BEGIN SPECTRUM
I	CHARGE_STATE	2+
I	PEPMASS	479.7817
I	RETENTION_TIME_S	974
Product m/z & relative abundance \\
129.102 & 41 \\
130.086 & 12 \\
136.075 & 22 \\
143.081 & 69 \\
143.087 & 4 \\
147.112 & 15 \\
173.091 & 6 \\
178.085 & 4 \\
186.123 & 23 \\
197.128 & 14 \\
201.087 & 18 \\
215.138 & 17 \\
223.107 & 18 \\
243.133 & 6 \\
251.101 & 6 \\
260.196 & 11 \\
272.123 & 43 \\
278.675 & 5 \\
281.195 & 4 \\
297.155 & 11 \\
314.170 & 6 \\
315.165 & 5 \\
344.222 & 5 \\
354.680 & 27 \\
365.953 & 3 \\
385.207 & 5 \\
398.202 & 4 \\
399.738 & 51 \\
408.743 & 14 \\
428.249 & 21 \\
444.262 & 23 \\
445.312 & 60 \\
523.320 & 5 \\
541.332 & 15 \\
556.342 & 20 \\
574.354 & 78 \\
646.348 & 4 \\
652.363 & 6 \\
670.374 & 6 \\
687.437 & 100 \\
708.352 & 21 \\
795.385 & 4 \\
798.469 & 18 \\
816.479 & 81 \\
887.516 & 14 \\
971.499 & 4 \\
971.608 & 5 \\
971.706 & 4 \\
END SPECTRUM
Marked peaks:
687.437	y6
816.479	y7
574.354	y5
143.081	b2
445.312	y4
399.738	y7-H2O²⁺
272.123	b3
129.102	y1-H2O
444.262	y8²⁺
186.123	int. GK
428.249	int. LEGK
556.342	y5-H2O
798.469	y7-H2O
201.087	int. AE
215.138	int. EL-CO
147.112	y1
408.743	y7²⁺
887.516	y8
130.086	y1-NH3
260.196	y2
297.155	int. EGK-H2O
243.133	int. EL
173.091	int. AE-CO
314.170	int. AEL
344.222	y6²⁺
278.675	y5-H2O²⁺
315.165	int. EGK
385.207	b4
Possible sequences:
#1 AAELEGKLK: firm
Modified residues: none; Formula: C42H75N11O14; Share of listed intensity explained: 81%; Cleavages seen: 7 of 8; Protein match: Hsp88-like protein (SS50377_12298, V6LTM7)

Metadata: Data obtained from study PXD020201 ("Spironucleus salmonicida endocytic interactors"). The sample was sourced from Spironucleus salmonicida. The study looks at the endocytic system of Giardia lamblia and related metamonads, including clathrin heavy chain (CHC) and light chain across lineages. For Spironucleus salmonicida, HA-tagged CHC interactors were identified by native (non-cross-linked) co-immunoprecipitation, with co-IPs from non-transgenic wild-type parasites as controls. The sample: extract: native anti-HA co-immunoprecipitation eluate. Protein cleavage by trypsin. Analysis was carried out on Orbitrap Fusion Lumos.